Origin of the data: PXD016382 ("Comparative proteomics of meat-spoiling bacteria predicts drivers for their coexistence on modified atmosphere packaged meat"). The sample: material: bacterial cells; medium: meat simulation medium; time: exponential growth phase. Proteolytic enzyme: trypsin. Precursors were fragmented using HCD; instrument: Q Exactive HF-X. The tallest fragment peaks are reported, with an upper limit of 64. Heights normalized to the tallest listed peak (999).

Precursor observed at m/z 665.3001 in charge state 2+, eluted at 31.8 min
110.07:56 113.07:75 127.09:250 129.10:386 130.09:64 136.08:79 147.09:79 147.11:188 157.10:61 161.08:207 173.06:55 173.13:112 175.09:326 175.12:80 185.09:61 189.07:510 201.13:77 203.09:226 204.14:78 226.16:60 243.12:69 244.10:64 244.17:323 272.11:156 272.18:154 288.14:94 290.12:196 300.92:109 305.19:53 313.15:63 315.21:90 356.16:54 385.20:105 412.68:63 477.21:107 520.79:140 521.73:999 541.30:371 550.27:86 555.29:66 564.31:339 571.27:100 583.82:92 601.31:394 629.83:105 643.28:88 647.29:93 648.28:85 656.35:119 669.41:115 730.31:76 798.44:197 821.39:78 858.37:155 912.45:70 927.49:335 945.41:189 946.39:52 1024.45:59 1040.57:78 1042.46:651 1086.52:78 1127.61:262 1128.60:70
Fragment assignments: 356.16 -> y3+ +HEA; 643.28 -> y6+ +TGE; 730.31 -> y7+ +S; 858.37 -> y9+ +GA; 945.41 -> y10+ +S; 1042.46 -> y11+ +P; 521.73 -> y11++; 571.27 -> y12++ +V; 189.07 -> b2+ +GM; 288.14 -> b3+ +V; 385.20 -> b4+ +P; 1024.45 -> y11-H2O+; 161.08 -> a2+; 313.15 -> PSGA internal; 110.07 -> Imm-H
Call: GMVPSGASTGEHEA, 99%
Modifications: none
Formula: C53H84N16O22S
Calculated mass: 1328.5667 Da
Precursor error: +14.3 ppm
Share of listed intensity explained: 33%
Bond coverage: 7 of 13
Measured neutral mass: 1328.586 Da
Cleavage: one end was not made by the enzyme
Residues whose order the peaks leave open: G1-M2, G6-A7, T9-E11, H12-A14